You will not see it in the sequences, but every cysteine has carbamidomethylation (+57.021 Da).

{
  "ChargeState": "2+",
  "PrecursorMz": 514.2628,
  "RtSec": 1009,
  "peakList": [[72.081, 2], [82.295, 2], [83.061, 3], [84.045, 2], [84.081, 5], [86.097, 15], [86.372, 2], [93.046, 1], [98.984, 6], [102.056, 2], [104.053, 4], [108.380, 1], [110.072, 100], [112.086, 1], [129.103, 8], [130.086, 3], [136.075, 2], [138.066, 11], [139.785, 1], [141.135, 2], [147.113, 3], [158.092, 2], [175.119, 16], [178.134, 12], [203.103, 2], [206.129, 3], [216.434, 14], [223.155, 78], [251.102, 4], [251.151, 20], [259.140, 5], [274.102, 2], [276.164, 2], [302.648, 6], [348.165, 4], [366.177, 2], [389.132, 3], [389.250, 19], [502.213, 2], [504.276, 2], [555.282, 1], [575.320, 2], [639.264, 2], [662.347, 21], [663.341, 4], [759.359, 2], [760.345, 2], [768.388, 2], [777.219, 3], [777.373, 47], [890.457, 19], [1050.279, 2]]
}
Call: HIDSADLTR
Chance of being right: 99%
Modifications: none
Elemental formula: C42H70N14O16
Calculated monoisotopic mass: 1026.5094 Da
Share of listed intensity explained: 76%
Cleavages seen: 8 of 8
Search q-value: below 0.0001
Residues the ladder does not order: none
Explained peaks: 175.119 is y1, 276.164 is y2, 389.250 is y3, 504.276 is y4, 575.320 is y5, 662.347 is y6, 777.373 is y7, 890.457 is y8, 251.151 is b2, 366.177 is b3, 158.092 is y1-NH3, 259.140 is y2-NH3, 759.359 is y7-H2O, 760.345 is y7-NH3, 348.165 is b3-H2O, 223.155 is a2, 274.102 is DSA internal, 389.132 is DSAD internal, 86.097 is imm(L/I), 110.072 is imm(H), 112.086 is imm(R-NH3)

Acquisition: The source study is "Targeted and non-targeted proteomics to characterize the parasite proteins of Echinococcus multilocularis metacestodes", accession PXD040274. The sample under study is from Echinococcus multilocularis. The sample: material: metacestode vesicle tissue; method: nanoLC C18, Q Exactive, data-dependent label-free. The proteins had been digested by trypsin. Frag. method: HCD.